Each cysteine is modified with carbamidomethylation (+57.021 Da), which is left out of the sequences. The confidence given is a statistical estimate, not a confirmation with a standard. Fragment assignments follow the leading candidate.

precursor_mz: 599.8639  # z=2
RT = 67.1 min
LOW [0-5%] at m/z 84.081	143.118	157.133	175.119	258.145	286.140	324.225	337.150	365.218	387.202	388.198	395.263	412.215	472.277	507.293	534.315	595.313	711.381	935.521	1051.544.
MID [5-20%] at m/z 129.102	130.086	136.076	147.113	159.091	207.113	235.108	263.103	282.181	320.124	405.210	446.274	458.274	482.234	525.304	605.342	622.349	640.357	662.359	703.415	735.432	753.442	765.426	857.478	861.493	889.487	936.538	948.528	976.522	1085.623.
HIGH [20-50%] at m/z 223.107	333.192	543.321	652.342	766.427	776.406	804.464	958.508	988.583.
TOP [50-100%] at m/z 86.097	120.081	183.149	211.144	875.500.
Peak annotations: y8 875.500 | a2 183.149 | imm L/I 86.097 | b2 211.144 | y10++ 543.321 | y9 988.583 | y7 804.464 | y2 333.192 | internal PIA 282.181 | y6 703.415 | y10 1085.623 | y1 147.113 | imm W 159.091 | y3 446.274 | y1-H2O 129.102 | b8 753.442 | b7 640.357 | y8-H2O 857.478 | y1-NH3 130.086 | b7-H2O 622.349 | b8-H2O 735.432 | internal GSL 258.145 | b4 395.263 | y10-H2O++ 534.315 | imm K-NH3 84.081 | b3 324.225
Best hit: IPIATGSLIWK, probability 0.99
Molecular formula: C58H95N13O14
Calculated monoisotopic mass: 1197.7121 Da
Bonds covered: 9 of 10
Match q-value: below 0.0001
From protein: Uncharacterized protein (SMACR_04390, A0A8S8ZSW1)
Location: 206-216
Residues whose order the peaks leave open: G6-S7
Likely interfering peptide: FDGILGLGYSR (2+, m/z 599.32): y1 175.119 | b2 263.103 | b3 320.124 | y4 482.234 | y6 652.342 | y7 765.426

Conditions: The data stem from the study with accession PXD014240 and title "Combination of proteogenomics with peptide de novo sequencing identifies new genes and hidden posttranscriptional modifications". Sample origin: Sordaria macrospora. The sample: strain: R19027 (wild type); genotype: wild type; genome: PRJNA391581; material: mycelium; time: 7 days; medium: BMM liquid medium; method: trypsin digestion, pH 8. The protease used was trypsin.